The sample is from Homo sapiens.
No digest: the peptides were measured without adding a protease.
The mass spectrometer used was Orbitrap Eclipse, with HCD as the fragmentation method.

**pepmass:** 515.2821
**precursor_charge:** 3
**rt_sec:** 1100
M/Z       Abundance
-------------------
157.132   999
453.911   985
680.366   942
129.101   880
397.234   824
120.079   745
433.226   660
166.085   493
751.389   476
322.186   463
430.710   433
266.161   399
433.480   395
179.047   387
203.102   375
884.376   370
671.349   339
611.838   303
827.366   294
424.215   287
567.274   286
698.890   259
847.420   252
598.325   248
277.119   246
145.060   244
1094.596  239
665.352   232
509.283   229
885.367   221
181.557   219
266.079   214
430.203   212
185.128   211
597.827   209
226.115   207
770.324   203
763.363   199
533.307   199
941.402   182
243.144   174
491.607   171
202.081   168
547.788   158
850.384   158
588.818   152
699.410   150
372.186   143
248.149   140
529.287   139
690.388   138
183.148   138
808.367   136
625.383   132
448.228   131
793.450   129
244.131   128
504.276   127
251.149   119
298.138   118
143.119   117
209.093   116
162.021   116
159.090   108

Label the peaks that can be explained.
y_1: 166.09
y_5: 665.35
y_6: 793.45
y_6++: 397.23
y_8++: 547.79
y_9++: 611.84
y_10++: 680.37
y_10+++: 453.91
y_11+++: 491.61
b_2: 185.13
b_3: 322.19
b_6: 751.39
y_2-H2O: 277.12
y_10-H2O++: 671.35
a_2: 157.13
p-H2O+++: 509.28
int. NKE: 372.19
immonium F: 120.08
immonium W: 159.09

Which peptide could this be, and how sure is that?
AIHKWDKKNKEF (99%)